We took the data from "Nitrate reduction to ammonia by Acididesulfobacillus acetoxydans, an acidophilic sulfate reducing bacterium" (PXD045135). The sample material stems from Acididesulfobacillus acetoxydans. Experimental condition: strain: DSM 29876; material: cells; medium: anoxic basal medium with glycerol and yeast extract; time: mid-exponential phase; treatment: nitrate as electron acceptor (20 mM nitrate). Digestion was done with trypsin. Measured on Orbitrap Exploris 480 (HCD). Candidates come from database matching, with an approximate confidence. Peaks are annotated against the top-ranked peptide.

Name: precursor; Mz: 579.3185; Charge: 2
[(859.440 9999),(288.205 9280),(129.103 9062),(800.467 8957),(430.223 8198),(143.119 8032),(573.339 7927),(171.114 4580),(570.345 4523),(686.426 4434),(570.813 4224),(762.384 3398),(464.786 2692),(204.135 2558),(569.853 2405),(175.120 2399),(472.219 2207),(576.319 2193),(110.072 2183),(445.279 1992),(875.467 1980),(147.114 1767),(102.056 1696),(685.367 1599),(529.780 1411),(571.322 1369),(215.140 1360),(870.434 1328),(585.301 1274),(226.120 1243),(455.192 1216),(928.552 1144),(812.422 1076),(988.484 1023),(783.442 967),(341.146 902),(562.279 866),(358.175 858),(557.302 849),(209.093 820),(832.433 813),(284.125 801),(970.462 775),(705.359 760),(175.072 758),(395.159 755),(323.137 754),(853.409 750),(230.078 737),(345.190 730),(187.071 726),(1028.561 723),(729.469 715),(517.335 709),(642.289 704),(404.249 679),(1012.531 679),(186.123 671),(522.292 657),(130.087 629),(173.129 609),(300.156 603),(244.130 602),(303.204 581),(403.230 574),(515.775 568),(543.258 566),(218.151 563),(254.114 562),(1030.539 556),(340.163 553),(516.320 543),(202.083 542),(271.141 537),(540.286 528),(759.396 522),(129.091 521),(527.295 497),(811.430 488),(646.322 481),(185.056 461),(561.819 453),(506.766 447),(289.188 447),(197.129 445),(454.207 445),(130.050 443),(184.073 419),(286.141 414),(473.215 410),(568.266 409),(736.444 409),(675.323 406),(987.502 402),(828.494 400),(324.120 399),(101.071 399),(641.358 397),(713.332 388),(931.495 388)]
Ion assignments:
- y1, 175.120
- a2, 202.083
- b2, 230.078
- int GLD, 286.141
- y2, 288.205
- b3-H2O, 340.163
- b3-NH3, 341.146
- b3, 358.175
- y3, 403.230
- b4-H2O, 454.207
- b4-NH3, 455.192
- y8++, 464.786
- b4, 472.219
- y4, 516.320
- y9++, 522.292
- b5-NH3, 568.266
- prec-NH3++, 570.813
- y5, 573.339
- b5, 585.301
- y6, 686.426
- y7-NH3, 783.442
- y7, 800.467
- b8-NH3, 853.409
- b8, 870.434
- y8, 928.552
Assignment: NDKNIGLDLR, probability 99%
Chemical formula: C48H84N16O17
Calculated mass: 1156.6200 Da
Intensity explained: 35%
Bonds covered: 9 of 9
Source protein: DegT/DnrJ/EryC1/StrS aminotransferase family (DEACI_2050, A0A8S0W5I8)
Residues: 9-18
Residues the ladder does not order: none